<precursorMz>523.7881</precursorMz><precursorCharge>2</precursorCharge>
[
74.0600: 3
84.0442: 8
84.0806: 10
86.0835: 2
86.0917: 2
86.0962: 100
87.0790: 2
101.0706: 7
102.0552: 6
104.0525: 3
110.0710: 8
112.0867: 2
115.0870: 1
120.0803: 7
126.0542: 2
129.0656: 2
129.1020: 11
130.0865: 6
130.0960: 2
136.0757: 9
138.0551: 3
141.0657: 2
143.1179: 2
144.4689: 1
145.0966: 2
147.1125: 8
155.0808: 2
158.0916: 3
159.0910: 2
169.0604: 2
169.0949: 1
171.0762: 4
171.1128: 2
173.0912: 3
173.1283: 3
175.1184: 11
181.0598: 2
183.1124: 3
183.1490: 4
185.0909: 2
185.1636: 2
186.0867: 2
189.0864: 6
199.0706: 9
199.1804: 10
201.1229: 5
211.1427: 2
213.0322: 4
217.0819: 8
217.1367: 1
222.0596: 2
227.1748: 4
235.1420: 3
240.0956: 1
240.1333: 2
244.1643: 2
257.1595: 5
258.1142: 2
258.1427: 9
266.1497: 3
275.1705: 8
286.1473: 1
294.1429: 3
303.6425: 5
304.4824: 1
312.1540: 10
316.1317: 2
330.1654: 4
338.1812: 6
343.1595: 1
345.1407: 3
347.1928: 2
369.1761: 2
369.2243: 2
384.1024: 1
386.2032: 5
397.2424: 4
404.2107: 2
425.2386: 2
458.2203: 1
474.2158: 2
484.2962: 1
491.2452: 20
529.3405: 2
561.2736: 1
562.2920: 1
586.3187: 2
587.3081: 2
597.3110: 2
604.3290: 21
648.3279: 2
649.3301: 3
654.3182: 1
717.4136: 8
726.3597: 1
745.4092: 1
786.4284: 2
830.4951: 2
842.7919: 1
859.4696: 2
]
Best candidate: ESLLLSEQK (confident)
PTMs: none | Formula: C45H79N11O17 | Monoisotopic mass: 1045.5655 Da | Matched intensity: 65% | Protein's organism: Homo sapiens | Observed mass: 1045.562 Da | Residues whose order the peaks leave open: E1-S2
Interpreted peaks: Imm-E-H2O 84.0442 | Imm-K-NH3 84.0806 | Imm-L/I 86.0962 | Imm-Q 101.0706 | a1 102.0552 | y1-H2O 129.1020 | y1-NH3 130.0865 | y1 147.1125 | int SL-CO 173.1283 | int SL-H2O 183.1124 | a2 189.0864 | b2-H2O 199.0706 | int LL-CO 199.1804 | int SL 201.1229 | b2 217.0819 | int LL 227.1748 | y2-H2O 257.1595 | y2-NH3 258.1427 | y2 275.1705 | b3-H2O 312.1540 | b3 330.1654 | int SEQ 345.1407 | y3-H2O 386.2032 | y3 404.2107 | b4-H2O 425.2386 | int LSEQ 458.2203 | y4-NH3 474.2158 | y4 491.2452 | y5-H2O 586.3187 | y5-NH3 587.3081 | y5 604.3290 | y6 717.4136 | y7 830.4951

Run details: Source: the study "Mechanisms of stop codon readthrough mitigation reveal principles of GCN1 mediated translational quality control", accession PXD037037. The study covers Caenorhabditis elegans and Homo sapiens. Digest: trypsin. MS2 spectra: HCD, acquired on Q Exactive HF.